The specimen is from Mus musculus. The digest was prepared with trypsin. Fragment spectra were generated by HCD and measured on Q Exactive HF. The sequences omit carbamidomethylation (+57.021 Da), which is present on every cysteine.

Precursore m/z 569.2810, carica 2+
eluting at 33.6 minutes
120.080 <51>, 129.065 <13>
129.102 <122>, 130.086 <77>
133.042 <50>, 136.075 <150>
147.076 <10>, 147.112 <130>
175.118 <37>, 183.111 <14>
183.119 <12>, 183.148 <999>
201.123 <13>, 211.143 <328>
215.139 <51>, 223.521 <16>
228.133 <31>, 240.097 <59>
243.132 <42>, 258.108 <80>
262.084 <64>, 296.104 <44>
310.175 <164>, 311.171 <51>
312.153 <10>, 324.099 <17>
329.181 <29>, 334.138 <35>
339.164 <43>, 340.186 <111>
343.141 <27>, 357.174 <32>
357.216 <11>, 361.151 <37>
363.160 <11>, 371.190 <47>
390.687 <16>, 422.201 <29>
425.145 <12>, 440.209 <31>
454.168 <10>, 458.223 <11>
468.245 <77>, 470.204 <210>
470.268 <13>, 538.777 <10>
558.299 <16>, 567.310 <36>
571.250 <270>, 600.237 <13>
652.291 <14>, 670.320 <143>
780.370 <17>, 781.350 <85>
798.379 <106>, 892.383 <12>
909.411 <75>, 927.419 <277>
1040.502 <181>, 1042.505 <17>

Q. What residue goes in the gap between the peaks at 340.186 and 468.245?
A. The gap equals 128.059 and corresponds to glutamine (Q), which has a residue mass of 128.059.

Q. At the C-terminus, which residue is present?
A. Lysine (K)

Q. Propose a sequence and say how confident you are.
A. PLEQVTCYK (99%)

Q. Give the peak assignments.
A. y1-H2O = 129.102; y1-NH3 = 130.086; imm(C(cam)) = 133.042; imm(Y) = 136.075; y1 = 147.112; int. VT-H2O = 183.111; a2 = 183.148; int. VT = 201.123; b2 = 211.143; int. LE-CO = 215.139; int. QV = 228.133; int. EQ-H2O = 240.097; int. LE = 243.132; int. EQ = 258.108; int. TC = 262.084; int. CY-CO = 296.104; y2 = 310.175; int. QVT-H2O = 311.171; int. CY = 324.099; int. QVT = 329.181; int. EQV-H2O = 339.164; b3 = 340.186; int. VTC-H2O = 343.141; int. EQV = 357.174; int. VTC = 361.151; int. LEQ = 371.190; y6-H2O++ = 390.687; int. TCY = 425.145; int. EQVT = 458.223; b4 = 468.245; y3 = 470.204; b5 = 567.310; y4 = 571.250; y5 = 670.320; y6-H2O = 780.370; y6-NH3 = 781.350; y6 = 798.379; y7-H2O = 909.411; y7 = 927.419; y8 = 1040.502

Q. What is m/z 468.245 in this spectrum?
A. m/z 468.245 is identified as b4, representing the first 4 residues (PLEQ), charge 1+.

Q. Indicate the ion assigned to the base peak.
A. The ion observed at m/z 183.148 is a2. It represents the first 2 residues (PL), charge 1+, minus CO.

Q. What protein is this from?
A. Cleavage and polyadenylation specificity factor subunit 4 (Cpsf4, Q8BQZ5), residues 181 to 189.